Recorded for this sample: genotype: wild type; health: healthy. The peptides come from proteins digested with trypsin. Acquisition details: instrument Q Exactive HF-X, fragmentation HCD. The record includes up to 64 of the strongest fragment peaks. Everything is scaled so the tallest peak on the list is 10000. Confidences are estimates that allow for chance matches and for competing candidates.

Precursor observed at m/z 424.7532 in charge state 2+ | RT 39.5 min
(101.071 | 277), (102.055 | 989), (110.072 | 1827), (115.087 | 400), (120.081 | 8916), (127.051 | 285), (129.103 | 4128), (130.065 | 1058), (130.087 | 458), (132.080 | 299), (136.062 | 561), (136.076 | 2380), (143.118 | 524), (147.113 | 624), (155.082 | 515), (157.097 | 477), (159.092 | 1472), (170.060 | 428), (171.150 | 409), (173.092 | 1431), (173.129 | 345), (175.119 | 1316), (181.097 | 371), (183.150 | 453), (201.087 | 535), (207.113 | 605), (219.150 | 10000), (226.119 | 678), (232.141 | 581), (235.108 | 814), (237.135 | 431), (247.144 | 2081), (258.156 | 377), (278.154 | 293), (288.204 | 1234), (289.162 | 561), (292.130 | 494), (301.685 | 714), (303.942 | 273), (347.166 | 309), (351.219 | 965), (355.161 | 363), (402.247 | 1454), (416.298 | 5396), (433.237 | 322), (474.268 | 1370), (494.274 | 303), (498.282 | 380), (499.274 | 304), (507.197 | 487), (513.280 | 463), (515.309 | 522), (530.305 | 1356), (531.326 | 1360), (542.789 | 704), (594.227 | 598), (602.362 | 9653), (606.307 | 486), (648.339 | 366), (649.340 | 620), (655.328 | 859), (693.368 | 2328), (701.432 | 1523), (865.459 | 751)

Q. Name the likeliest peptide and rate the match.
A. FVADLRK
Assignment confidence: 99%

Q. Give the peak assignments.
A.
immonium F	120.081
y1-H2O	129.103
y1-NH3	130.087
y1	147.113
a2	219.150
b2	247.144
y5 2+	301.685
y6 2+	351.219
y3	416.298
y4	531.326
y5	602.362
y6	701.432

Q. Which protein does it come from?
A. Phosphomannomutase 2 (Pmm2, Q9Z2M7), residues 153 to 159.